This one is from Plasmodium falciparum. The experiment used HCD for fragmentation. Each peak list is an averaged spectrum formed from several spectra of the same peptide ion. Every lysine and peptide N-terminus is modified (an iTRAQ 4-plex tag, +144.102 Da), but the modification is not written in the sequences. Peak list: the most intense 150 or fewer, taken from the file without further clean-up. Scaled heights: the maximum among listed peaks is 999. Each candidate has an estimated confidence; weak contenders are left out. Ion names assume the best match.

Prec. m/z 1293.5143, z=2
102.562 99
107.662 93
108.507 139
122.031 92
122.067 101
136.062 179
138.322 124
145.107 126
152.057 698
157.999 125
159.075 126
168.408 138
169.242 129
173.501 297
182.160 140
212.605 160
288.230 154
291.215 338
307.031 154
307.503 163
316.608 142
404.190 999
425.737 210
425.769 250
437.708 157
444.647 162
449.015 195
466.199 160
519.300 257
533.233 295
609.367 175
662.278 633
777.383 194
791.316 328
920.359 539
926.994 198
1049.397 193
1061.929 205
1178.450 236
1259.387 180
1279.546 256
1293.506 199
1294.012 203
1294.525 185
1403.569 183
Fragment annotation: 291.215 is y_1; 519.300 is y_3; 777.383 is y_5; 1279.546 is y_9; 404.190 is b_3; 533.233 is b_4; 662.278 is b_5; 791.316 is b_6; 920.359 is b_7; 1049.397 is b_8; 1178.450 is b_9; 1293.506 is precursor²⁺; 145.107 is intact tag; 1294.012 is precursor²⁺ iso1; 1294.525 is precursor²⁺ iso2
Likeliest peptide: SGDEEEEEEEEEEDEENNK
Reliability: 99%
Monoisotopic mass: 2585.0140 Da; Share of listed intensity explained: 48%; Source protein: DNA/RNA-binding protein ALBA2 (ALBA2, Q8IDN4); Taxon: Plasmodium falciparum